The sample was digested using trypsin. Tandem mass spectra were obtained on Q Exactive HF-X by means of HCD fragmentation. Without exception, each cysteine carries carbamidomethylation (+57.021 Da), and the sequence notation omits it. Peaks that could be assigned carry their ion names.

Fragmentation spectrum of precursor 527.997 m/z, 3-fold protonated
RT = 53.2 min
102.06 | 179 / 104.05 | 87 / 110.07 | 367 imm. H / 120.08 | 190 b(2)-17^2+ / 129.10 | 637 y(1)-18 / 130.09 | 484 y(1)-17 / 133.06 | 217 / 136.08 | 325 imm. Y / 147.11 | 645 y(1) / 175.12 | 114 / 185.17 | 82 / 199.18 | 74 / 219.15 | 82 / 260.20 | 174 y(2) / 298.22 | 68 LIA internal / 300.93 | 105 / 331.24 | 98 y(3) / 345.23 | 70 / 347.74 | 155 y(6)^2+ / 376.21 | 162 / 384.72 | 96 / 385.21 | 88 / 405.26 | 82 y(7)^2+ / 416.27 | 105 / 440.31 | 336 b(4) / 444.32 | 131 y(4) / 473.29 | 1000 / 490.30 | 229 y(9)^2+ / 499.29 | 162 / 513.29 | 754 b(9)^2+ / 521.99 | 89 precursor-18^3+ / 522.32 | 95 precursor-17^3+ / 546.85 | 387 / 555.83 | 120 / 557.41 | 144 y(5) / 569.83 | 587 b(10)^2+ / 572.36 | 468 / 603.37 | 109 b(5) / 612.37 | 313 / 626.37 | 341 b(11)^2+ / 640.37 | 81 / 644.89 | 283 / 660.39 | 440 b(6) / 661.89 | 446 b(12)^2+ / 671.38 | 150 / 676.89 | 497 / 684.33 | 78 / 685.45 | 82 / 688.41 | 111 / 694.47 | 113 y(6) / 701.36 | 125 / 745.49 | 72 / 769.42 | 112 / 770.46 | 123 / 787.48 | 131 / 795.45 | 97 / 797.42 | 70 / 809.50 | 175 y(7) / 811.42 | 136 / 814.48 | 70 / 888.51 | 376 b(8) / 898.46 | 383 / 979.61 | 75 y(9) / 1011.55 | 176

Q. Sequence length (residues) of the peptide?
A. A total of 14 residues.

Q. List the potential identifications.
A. RVALYGIDHLIALK
Posterior probability: 0.99
Probable second peptide in the scan: KTPEAIEEIVGAAVR (3+, m/z 528.31): y(1) 175.12, y(3) 345.23, y(4) 416.27, y(5) 473.29, y(6) 572.36, b(6) 640.37, b(7) 769.42, b(8) 898.46, b(9) 1011.55